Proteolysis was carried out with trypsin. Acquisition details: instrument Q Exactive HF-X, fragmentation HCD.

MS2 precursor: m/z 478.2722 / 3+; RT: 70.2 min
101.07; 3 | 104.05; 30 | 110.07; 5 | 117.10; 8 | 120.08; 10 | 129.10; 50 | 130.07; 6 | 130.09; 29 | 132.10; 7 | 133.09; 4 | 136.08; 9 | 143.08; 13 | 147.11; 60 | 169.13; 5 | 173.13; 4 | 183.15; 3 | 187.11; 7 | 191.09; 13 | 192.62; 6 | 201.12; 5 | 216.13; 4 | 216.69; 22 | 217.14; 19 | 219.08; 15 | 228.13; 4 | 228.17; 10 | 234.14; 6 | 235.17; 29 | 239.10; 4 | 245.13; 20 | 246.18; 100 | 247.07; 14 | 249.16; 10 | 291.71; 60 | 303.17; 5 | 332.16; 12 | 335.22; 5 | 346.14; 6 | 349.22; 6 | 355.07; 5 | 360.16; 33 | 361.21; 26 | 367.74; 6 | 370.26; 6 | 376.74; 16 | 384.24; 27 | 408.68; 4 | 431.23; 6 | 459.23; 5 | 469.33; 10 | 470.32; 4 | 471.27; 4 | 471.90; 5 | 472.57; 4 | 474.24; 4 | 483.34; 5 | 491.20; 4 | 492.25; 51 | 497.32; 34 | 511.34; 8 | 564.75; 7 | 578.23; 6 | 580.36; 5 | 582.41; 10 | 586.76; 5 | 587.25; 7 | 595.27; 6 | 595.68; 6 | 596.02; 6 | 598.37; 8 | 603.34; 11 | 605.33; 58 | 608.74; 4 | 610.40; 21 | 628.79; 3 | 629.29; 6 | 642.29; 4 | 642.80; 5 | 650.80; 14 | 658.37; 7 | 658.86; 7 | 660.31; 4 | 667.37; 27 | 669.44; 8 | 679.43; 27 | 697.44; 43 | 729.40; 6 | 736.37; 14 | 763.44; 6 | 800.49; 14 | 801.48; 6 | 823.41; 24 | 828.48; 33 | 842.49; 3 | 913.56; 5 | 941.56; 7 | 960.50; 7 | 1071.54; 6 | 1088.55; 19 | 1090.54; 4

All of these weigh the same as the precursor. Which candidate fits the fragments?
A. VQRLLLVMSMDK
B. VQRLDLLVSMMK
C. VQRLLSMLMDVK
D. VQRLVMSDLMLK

The answer is C.

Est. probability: 99%
Annotated peaks: 101.07 -> Imm-Q, 104.05 -> Imm-M, 129.10 -> y1-H2O, 130.09 -> y1-NH3, 147.11 -> y1, 173.13 -> int(LS-CO), 191.09 -> int(SM-CO), 192.62 -> b3++, 201.12 -> int(LS), 217.14 -> int(ML-CO), 219.08 -> int(SM), 228.13 -> b2, 228.17 -> y2-H2O, 245.13 -> int(ML), 246.18 -> y2, 247.07 -> int(MD), 249.16 -> b4++, 303.17 -> y5++, 332.16 -> int(LSM), 346.14 -> int(MDV), 349.22 -> b6++, 360.16 -> int(LMD), 361.21 -> y3, 384.24 -> b3, 459.23 -> int(LMDV), 469.33 -> a4, 474.24 -> y4-H2O, 491.20 -> int(MLMD), 492.25 -> y4, 497.32 -> b4, 511.34 -> int(QRLL), 582.41 -> a5, 603.34 -> y10++, 605.33 -> y5, 610.40 -> b5, 658.37 -> y11-H2O++, 658.86 -> y11-NH3++, 667.37 -> y11++, 669.44 -> a6, 679.43 -> b6-H2O, 697.44 -> b6, 736.37 -> y6, 800.49 -> a7, 823.41 -> y7, 828.48 -> b7, 913.56 -> a8, 941.56 -> b8